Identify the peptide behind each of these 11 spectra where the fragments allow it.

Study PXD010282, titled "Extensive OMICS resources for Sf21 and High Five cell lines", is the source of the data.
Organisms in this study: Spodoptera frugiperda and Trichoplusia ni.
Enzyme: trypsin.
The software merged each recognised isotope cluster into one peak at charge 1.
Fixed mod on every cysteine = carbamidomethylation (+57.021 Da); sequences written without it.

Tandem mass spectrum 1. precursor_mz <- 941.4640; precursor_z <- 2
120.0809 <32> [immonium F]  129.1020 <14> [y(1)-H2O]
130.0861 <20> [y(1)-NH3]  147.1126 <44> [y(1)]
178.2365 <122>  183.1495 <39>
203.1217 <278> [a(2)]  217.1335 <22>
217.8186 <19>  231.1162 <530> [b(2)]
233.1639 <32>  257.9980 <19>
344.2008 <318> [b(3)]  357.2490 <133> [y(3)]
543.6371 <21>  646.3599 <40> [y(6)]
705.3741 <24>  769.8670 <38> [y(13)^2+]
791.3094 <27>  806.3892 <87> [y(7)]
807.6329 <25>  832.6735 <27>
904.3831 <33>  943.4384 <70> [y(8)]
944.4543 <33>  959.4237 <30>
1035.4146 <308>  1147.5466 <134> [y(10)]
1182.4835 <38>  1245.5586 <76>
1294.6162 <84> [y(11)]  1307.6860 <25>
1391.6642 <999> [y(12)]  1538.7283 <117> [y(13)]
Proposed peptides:
#1 MVLFPFGFHCTGMPIK (almost certain, 99%)
Precursor error: -0.3 ppm

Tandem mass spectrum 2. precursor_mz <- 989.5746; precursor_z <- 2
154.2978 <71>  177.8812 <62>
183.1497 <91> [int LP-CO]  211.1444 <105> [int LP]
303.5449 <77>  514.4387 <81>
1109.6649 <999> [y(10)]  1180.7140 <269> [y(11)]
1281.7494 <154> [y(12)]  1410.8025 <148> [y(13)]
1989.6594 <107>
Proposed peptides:
#1 MLPLLETAPLLDLLQAAR (about even, 60%)
#2 something else (about even, 40%)

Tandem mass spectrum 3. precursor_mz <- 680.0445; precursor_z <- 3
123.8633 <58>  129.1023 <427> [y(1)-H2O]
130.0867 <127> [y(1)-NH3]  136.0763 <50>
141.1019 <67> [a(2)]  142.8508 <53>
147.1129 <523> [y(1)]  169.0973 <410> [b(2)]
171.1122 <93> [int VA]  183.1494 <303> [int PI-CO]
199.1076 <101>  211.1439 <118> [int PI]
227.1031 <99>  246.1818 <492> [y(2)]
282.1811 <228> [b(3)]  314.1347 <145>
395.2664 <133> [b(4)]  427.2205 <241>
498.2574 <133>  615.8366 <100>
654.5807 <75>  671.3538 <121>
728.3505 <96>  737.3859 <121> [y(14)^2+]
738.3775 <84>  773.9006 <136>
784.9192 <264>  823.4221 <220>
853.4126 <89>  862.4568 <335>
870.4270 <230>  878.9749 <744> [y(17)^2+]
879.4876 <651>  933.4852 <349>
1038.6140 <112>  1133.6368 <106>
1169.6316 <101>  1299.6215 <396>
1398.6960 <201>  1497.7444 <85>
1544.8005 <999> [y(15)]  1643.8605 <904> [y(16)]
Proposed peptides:
#1 APILVATDVAARGLDVDDVK (highly likely, 90%)
Precursor error: +0.5 ppm

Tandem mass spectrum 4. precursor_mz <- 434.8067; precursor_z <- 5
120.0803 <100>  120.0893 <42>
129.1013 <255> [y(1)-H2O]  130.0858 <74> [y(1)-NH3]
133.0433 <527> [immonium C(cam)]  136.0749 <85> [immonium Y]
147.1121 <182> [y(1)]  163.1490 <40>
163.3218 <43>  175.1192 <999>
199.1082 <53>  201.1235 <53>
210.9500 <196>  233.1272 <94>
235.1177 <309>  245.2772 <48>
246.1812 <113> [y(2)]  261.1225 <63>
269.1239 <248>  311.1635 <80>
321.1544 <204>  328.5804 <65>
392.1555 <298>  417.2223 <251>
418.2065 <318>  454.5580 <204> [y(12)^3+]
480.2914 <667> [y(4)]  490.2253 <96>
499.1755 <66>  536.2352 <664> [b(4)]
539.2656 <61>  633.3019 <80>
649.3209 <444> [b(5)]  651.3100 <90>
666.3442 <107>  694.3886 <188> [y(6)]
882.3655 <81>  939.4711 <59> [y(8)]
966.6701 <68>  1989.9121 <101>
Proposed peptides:
#1 KYEDICPSTHNMDVPHVK (highly likely, 90%)
Precursor error: -0.5 ppm

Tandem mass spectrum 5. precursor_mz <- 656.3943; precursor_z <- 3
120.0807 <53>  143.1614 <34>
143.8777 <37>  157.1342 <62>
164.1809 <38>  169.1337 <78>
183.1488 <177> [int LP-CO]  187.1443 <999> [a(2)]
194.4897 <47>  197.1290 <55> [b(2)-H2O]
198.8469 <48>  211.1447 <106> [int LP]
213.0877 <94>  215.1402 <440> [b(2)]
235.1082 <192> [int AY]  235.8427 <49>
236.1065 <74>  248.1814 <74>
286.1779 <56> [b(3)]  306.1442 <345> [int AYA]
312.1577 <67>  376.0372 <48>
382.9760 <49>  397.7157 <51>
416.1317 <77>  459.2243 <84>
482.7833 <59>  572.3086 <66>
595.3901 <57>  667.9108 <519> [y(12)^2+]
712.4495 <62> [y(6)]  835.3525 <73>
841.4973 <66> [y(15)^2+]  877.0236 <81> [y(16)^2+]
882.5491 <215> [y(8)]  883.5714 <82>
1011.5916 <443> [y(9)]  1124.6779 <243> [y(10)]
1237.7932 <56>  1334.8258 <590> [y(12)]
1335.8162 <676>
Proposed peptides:
#1 TLAYALPIIEGLQAIRPK (highly likely, 90%)
Precursor error: -0.2 ppm

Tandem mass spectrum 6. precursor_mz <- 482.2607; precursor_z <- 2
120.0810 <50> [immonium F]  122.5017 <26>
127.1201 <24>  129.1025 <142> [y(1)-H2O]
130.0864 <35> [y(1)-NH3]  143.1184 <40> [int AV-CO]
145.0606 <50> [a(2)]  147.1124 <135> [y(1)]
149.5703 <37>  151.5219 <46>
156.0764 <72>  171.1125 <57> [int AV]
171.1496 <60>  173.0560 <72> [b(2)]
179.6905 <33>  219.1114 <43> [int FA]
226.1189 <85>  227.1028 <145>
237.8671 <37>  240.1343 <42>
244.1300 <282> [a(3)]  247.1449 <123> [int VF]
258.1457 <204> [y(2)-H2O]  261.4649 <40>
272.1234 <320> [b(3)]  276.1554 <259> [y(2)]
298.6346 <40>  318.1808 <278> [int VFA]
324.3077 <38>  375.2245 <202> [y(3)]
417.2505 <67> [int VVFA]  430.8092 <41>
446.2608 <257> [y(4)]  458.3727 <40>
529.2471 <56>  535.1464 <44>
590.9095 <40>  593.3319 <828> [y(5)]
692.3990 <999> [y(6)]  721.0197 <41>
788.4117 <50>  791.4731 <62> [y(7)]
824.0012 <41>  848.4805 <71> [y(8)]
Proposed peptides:
#1 DGVVFAVEK (almost certain, 99%)
Precursor error: -0.5 ppm

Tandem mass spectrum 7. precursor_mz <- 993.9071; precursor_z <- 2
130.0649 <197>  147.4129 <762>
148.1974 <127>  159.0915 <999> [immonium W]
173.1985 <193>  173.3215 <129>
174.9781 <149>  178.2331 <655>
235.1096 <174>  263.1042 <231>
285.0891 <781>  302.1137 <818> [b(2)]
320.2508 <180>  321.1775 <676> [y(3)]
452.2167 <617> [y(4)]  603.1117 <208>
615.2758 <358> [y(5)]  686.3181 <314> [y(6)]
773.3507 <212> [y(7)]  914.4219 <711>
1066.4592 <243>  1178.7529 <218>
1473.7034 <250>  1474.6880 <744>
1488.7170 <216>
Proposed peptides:
#1 WDFDTQEEYSAYMSSK (highly likely, 90%)
Precursor error: +0.4 ppm

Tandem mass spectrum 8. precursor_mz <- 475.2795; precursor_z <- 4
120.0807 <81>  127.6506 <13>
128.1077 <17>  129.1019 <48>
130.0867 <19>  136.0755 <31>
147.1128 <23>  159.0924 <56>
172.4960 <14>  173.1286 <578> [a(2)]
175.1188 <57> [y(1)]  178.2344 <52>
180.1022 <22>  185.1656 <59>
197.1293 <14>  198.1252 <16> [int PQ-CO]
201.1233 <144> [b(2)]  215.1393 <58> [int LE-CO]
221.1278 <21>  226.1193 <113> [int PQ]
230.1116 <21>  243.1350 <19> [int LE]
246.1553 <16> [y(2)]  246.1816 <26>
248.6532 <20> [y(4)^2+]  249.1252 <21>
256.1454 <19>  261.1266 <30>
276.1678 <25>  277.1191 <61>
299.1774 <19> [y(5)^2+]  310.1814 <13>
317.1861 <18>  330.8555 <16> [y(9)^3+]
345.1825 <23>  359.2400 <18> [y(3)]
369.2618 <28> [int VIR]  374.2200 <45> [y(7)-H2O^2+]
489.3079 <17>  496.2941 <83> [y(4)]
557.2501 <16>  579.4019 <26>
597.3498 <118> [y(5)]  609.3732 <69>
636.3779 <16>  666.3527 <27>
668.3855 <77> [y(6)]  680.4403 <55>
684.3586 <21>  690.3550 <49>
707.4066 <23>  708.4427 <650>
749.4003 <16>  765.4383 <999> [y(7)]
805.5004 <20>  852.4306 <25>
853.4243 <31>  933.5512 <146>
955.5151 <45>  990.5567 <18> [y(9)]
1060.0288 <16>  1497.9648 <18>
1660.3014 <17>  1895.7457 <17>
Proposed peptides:
#1 SIVIRPLEPQPATHLAR (almost certain, 99%)
Precursor error: -0.5 ppm

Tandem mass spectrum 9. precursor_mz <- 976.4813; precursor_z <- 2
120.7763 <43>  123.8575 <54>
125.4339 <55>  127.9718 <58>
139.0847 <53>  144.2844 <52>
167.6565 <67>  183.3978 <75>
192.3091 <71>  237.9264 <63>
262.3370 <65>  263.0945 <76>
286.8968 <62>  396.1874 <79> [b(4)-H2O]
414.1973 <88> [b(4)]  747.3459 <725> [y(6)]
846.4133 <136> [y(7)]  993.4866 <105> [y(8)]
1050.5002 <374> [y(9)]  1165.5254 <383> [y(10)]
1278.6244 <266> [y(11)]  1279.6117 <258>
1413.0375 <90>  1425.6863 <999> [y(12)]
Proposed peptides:
#1 EGINIFLDGFVPTENMR (almost certain, 99%)
Precursor error: -1.5 ppm

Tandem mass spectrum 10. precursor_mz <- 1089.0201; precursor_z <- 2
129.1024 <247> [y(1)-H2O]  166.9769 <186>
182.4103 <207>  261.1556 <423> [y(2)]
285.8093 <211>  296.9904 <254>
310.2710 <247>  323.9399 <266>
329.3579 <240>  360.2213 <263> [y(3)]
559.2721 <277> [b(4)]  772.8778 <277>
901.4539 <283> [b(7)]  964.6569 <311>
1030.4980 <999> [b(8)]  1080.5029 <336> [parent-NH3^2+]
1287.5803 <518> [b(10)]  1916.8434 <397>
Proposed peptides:
#1 CRLEQTLEQEQECLVNK (highly likely, 90%)
Precursor error: +0.2 ppm

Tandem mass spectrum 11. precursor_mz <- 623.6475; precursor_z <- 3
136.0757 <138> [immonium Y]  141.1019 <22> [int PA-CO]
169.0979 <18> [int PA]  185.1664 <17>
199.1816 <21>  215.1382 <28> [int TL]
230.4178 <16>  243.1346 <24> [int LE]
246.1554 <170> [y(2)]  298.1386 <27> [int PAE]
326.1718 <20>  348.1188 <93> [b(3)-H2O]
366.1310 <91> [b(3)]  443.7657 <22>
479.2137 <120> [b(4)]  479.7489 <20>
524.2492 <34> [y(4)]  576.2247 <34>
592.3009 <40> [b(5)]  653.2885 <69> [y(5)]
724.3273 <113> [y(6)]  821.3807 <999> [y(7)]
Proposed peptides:
#1 DSYLILETLPAEYDAR (almost certain, 99%)
Precursor error: +0.2 ppm